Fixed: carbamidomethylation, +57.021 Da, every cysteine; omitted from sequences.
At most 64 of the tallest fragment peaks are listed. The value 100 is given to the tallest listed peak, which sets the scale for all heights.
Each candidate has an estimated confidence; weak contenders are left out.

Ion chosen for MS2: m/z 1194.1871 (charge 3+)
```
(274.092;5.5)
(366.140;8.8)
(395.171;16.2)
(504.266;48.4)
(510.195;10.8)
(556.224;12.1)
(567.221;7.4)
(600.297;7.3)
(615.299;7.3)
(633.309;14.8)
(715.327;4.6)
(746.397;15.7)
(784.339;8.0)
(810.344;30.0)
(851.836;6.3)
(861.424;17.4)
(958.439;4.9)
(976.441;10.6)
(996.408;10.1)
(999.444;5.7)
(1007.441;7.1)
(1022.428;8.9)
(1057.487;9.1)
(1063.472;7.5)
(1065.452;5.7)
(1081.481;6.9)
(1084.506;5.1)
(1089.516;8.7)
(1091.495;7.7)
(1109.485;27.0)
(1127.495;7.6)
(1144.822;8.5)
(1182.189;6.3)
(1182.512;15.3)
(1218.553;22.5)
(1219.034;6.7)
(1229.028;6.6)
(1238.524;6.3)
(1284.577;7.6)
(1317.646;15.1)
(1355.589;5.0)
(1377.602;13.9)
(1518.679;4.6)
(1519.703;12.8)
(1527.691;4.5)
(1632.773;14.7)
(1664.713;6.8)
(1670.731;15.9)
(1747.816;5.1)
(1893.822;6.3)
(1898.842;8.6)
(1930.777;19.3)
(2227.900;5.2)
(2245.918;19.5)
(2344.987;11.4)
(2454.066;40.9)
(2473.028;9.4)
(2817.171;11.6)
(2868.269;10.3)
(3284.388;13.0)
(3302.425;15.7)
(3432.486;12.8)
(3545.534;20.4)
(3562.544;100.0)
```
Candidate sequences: {"EPWDGKDGELPVEDDIDLSDVELDDLEKDEL with a calcium ion in place of two protons (+37.947 Da) (unlocalised)": "40%"}
Measured neutral mass: 3579.539 Da
Explained peaks: 395.171: b3-H2O | 504.266: y4 | 510.195: b4-H2O | 567.221: b5-H2O | 615.299: y5-H2O | 633.309: y5 | 746.397: y6 | 784.339: b14^2 | 810.344: b7-H2O | 851.836: b15-H2O^2 | 861.424: y7 | 958.439: y8-H2O | 976.441: y8 | 996.408: b9-H2O | 1007.441: y17^2 | 1022.428: b18-H2O^2 | 1089.516: y9 | 1109.485: b10-H2O | 1127.495: b10 | 1218.553: y10 | 1219.034: y21-NH3^2 | 1317.646: y11 | 1518.679: y27-NH3^2 | 1519.703: y13 | 1632.773: y14 | 1747.816: y15 | 1930.777: b17-H2O | 2245.918: b20-H2O | 2344.987: b21-H2O | 2454.066: y21 | 2817.171: b25-H2O | 2868.269: y25 | 3302.425: b29-H2O | 3432.486: b30-NH3

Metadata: Sample origin: Mus musculus. Sample conditions: strain: NOD; material: pancreatic islets. Protein digestion was performed with trypsin. Instrument = timsTOF. Note that fragments of known charge are reported as if singly charged.